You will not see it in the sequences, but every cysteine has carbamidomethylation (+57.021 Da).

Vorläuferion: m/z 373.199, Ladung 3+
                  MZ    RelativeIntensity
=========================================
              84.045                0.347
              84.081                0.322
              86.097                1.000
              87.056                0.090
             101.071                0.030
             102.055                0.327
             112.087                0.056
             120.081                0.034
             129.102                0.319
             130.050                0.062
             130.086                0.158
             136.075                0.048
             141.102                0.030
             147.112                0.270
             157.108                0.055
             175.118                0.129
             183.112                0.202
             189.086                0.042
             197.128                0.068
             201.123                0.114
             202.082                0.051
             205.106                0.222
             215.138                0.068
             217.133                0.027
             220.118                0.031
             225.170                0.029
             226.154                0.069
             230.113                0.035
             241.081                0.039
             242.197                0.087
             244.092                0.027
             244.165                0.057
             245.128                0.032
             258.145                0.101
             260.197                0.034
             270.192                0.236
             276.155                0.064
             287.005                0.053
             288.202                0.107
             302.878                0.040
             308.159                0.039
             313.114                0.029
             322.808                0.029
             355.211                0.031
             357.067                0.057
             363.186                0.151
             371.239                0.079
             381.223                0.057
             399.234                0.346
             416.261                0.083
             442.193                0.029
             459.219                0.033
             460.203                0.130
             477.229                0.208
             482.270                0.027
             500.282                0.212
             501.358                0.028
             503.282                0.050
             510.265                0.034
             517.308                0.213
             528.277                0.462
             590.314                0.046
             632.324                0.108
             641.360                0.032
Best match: RLEELNSEK 0.99
Mods: none; Chemical formula: C46H80N14O18; Theoretical neutral mass: 1116.5775 Da; Matched intensity: 69%; Bonds covered: 7 of 8; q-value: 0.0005; Protein's organism: Mus musculus
Fragment matches:
immonium L/I: 86.097
b4: 528.277
immonium E-H2O: 84.045
b3: 399.234
immonium E: 102.055
immonium K-NH3: 84.081
y1-H2O: 129.102
y1: 147.112
b2: 270.192
a4: 500.282
y4: 477.229
y1-NH3: 130.086
y3: 363.186
y4-NH3: 460.203
y2-H2O: 258.145
immonium N: 87.056
a2: 242.197
a3: 371.239
y2: 276.155
b3-H2O: 381.223
immonium R-NH3: 112.087
NS internal: 202.082
y5: 590.314
y4-H2O 2+: 230.113
b4-H2O: 510.265
y4-H2O: 459.219
b5: 641.360

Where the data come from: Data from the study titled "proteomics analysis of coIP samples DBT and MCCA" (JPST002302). Sample organism: Mus musculus. Sample conditions: genotype: wild type; treatment: IgG control pull-down. The peptides come from proteins digested with trypsin. Instrument = Q Exactive; fragmentation = HCD.